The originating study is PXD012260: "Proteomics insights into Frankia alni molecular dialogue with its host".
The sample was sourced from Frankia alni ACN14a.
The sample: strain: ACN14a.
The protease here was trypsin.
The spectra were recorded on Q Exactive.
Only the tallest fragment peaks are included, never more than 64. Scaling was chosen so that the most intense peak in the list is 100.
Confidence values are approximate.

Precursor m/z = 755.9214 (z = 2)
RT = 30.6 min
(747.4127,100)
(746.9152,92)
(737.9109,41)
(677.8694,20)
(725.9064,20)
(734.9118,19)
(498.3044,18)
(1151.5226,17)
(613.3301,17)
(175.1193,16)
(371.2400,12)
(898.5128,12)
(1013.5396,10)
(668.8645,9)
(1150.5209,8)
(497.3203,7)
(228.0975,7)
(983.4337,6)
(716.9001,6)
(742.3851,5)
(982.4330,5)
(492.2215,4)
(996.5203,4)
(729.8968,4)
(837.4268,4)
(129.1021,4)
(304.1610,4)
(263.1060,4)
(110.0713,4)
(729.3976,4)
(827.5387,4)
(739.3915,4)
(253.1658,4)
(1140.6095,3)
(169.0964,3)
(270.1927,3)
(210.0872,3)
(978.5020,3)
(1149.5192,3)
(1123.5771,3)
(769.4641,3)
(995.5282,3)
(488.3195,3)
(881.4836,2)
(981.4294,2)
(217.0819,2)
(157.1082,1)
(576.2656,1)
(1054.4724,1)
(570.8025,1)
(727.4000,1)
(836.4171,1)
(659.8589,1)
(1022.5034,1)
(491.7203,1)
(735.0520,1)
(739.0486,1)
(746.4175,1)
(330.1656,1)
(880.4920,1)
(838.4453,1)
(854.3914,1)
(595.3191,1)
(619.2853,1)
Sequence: LRLDDERIEPVR (99%)
Mods: none
Molecular formula: C64H111N21O21
Theoretical neutral mass: 1509.8263 Da
Intensity explained: 57%
Cleavages seen: 6 of 11
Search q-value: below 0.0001
Protein: Carnitine O-acetyltransferase (FRAAL1805, Q0RPS4)
Protein positions: 139-150
Order not shown by the fragments: L1-R2, L3-D4, R7-E9, P10-V11
Peak labels:
(747.4127,100) parent-17^2+
(746.9152,92) parent-18^2+
(737.9109,41) ?
(677.8694,20) ?
(725.9064,20) ?
(734.9118,19) ?
(498.3044,18) b4
(1151.5226,17) ?
(613.3301,17) b5
(175.1193,16) y1
(371.2400,12) y3
(898.5128,12) y7
(1013.5396,10) y8
(668.8645,9) b11^2+
(1150.5209,8) ?
(497.3203,7) ?
(228.0975,7) ?
(983.4337,6) ?
(716.9001,6) ?
(742.3851,5) ?
(982.4330,5) ?
(492.2215,4) ?
(996.5203,4) y8-17
(729.8968,4) ?
(837.4268,4) ?
(129.1021,4) ?
(304.1610,4) ?
(263.1060,4) ?
(110.0713,4) ?
(729.3976,4) ?
(827.5387,4) ?
(739.3915,4) ?
(253.1658,4) b2-17
(1140.6095,3) b9
(169.0964,3) ?
(270.1927,3) b2
(210.0872,3) ?
(978.5020,3) ?
(1149.5192,3) ?
(1123.5771,3) b9-17
(769.4641,3) y6
(995.5282,3) y8-18
(488.3195,3) ?
(881.4836,2) y7-17
(981.4294,2) ?
(217.0819,2) ?
(157.1082,1) y1-18
(576.2656,1) ?
(1054.4724,1) ?
(570.8025,1) b9^2+
(727.4000,1) ?
(836.4171,1) ?
(659.8589,1) b11-18^2+
(1022.5034,1) ?
(491.7203,1) ?
(735.0520,1) ?
(739.0486,1) ?
(746.4175,1) ?
(330.1656,1) ?
(880.4920,1) y7-18
(838.4453,1) ?
(854.3914,1) ?
(595.3191,1) b5-18
(619.2853,1) ?